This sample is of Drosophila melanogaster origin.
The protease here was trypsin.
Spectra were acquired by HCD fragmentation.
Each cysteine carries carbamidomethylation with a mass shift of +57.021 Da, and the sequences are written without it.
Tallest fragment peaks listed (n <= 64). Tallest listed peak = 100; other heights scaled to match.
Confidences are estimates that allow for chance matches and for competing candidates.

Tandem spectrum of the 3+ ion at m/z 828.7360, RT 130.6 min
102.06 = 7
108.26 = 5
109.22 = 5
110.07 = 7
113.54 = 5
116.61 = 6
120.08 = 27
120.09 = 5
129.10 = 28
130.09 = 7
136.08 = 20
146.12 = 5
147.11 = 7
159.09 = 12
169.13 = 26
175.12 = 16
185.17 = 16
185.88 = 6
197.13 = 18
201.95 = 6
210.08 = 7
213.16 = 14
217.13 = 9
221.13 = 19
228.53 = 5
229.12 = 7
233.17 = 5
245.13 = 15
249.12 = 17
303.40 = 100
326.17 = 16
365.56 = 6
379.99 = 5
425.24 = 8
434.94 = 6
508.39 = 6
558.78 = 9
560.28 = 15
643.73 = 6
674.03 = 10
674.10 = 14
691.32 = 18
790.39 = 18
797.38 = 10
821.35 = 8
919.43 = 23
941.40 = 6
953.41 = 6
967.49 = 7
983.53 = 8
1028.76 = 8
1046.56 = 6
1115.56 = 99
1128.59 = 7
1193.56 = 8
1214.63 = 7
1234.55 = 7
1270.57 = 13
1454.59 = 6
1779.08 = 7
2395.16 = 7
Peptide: TFFTEATESANAVPVEVMAENAR
Assignment confidence: fairly confident
PTMs: none | Theoretical neutral mass: 2483.1639 Da | Intensity explained: 37% | Bonds covered: 8 of 22 | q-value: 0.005 | Source protein: Delta-1-pyrroline-5-carboxylate synthase (P5CS, Q9VNW6) | Protein positions: 334-356 | Precursor neutral mass: 2483.186 Da | Peptide ends: one end was not made by the enzyme | Residues the ladder does not order: T1-F2, F3-A12, P14-V15, A19-A22
Marked peaks: immonium E (102.06), immonium F (120.08), y1 (175.12), a2 (221.13), b2 (249.12), int. PVE (326.17), int. VPVE (425.24), y5 (560.28), y6 (691.32), y7 (790.39), y8 (919.43), y10 (1115.56), y11 (1214.63), b12 (1270.57)